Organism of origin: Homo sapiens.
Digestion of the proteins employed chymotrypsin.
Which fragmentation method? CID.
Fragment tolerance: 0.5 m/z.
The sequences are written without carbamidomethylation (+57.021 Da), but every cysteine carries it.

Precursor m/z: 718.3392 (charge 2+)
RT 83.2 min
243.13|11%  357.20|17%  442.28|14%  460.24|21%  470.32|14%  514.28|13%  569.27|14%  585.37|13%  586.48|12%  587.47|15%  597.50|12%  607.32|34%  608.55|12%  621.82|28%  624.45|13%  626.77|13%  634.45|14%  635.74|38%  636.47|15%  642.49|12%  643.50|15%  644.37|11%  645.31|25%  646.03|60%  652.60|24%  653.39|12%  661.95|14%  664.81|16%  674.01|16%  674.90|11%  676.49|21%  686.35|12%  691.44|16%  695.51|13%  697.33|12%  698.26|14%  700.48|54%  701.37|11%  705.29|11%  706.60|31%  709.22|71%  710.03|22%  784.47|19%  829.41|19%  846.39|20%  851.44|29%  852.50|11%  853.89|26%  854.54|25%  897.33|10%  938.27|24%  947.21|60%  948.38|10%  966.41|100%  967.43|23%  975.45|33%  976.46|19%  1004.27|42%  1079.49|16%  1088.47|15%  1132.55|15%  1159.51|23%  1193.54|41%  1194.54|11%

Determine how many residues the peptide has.
Length: 12 residues.

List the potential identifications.
IENIDEDFRDGL, probability 99%

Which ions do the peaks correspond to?
y4+ (460.24), y5+ (607.32), y7+ (851.44), y8+ (966.41), y9+ (1079.49), y10+ (1193.54), y10++ (597.50), y11++ (661.95), b2+ (243.13), b3+ (357.20), b4+ (470.32), b5+ (585.37), b7+ (829.41), b9+ (1132.55), y6-NH3+ (705.29), b6-NH3+ (697.33), a6+ (686.35), a4+ or y4-H2O+ (442.28), precursor-H2O++ (709.22), y7+ M+1 (852.50), y8+ M+1 (967.43), y10+ M+1 (1194.54)